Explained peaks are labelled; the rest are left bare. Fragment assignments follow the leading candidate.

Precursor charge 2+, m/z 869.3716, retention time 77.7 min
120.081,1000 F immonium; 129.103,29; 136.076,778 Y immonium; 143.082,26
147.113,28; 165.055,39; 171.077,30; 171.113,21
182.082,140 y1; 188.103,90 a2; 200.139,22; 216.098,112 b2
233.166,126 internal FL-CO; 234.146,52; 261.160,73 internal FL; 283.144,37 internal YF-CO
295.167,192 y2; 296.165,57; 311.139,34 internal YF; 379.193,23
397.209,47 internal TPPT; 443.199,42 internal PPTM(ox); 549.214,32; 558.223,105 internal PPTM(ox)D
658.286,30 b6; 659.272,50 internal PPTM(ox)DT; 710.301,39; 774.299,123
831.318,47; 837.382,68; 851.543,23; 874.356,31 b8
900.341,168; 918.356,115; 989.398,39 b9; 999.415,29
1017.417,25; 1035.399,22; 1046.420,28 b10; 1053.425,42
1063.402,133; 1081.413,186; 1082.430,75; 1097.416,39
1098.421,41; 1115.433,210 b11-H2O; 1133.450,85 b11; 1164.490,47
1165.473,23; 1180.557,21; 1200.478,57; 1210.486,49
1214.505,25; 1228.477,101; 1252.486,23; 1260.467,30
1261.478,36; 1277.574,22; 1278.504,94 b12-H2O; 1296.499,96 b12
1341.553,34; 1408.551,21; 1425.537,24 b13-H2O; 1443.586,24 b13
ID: NTPPTM(ox)DTDGSYFLY, fair / NTP(ox)PTMDTDGSYFLY, speculative
Too few site-determining ions to place the modification firmly.
Neutral mass: 1736.729 Da

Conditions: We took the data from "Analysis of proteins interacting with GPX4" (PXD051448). The origin of the sample is Homo sapiens. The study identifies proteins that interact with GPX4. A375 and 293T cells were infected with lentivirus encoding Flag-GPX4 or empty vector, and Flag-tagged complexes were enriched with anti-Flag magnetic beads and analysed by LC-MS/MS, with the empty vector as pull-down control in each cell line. Cells lysed in NP40 buffer with protease/phosphatase inhibitors; 250 µg lysate incubated with anti-Flag magnetic beads, washed, bound proteins resolved by SDS-PAGE; LC-MS/MS on LTQ Orbitrap. The sample: strain: A375; material: cell lysate; genotype: empty vector; extract: anti-Flag immunoprecipitation. The digest was prepared with trypsin. Fragmentation: HCD; instrument: LTQ Orbitrap.